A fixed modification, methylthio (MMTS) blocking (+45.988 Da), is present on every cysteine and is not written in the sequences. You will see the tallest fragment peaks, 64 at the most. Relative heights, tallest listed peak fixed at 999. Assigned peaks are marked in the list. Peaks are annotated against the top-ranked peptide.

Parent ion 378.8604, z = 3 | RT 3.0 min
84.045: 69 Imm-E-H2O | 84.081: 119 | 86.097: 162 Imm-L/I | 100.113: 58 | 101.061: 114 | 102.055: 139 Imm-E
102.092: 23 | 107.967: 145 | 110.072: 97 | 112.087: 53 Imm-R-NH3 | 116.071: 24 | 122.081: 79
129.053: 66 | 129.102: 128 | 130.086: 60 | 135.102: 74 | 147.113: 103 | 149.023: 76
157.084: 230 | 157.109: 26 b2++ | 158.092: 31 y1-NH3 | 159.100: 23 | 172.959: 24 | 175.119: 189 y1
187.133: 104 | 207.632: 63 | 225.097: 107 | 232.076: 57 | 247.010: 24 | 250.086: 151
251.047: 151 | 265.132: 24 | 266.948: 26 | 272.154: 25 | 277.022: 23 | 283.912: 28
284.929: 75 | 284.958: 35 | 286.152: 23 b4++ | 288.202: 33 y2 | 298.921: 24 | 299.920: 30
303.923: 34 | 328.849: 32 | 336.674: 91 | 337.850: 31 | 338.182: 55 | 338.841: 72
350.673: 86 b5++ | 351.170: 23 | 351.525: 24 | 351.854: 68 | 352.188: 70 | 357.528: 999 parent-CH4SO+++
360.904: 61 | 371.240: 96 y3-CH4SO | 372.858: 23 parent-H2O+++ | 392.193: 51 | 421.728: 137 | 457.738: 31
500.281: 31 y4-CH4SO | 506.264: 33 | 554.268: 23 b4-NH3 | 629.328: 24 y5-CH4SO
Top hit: RREEEM(+15.99)IR - high
Mods: oxidation on M6
Molecular formula: C44H79N17O16S
Theoretical neutral mass: 1133.5611 Da
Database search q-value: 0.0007
Source protein: Paraspeckle component 1 (PSPC1, Q8WXF1)
Measured neutral mass: 1133.559 Da
Order not shown by the fragments: none

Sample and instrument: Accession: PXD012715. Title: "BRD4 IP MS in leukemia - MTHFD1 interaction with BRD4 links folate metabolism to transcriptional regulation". Source species: Homo sapiens. The sample: material: nuclear extract of leukemia cells; extract: BRD4 immunopurification, on-bead digest. Proteins were subjected to digestion with trypsin. Peptides were fragmented with HCD and the spectra were recorded on Q Exactive.